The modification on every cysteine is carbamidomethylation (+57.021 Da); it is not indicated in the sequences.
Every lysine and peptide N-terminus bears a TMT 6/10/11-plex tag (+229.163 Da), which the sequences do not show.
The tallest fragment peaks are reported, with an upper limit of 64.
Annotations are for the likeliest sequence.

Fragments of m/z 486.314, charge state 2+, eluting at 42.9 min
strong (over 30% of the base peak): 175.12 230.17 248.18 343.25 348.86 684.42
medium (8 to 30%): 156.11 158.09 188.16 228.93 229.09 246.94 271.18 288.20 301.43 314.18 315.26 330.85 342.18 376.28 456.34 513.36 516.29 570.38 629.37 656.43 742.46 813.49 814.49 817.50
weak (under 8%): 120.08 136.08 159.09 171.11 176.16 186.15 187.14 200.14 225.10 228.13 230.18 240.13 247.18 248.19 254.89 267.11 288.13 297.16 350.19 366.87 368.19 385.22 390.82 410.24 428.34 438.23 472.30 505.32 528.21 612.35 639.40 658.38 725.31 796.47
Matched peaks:
  158.09 y1-NH3
  175.12 y1
  228.13 int. LGG
  229.09 int. GGN
  230.17 intact tag
  271.18 y2-NH3
  288.20 y2
  315.26 a1
  342.18 int. LGGN
  343.25 b1
  385.22 y3-NH3
  428.34 a2
  456.34 b2
  513.36 b3
  516.29 y5
  570.38 b4
  612.35 y6-NH3
  629.37 y6
  656.43 a5
  684.42 b5
Putative IDs:
* LLGGNIR 85%
* ILGGNLR 10%
These differ only by I and L, which have the same mass.
Modifications: only the fixed ones; Theoretical neutral mass: 970.6127 Da; Bond coverage: 6 of 6; Neutral mass: 970.613 Da; Order taken from the database: none

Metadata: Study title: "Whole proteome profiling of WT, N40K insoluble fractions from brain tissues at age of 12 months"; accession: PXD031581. The biological source of the sample is Mus musculus. Sample conditions: run type: fraction series; material: hippocampus; time: 12 months of age; extract: RIPA-insoluble fraction (8 M urea, 2% SDS); tmt mix: wild type and N40K transgenic; fraction: 25. The enzyme used for digestion was trypsin. Which instrument and fragmentation? Q Exactive HF and HCD.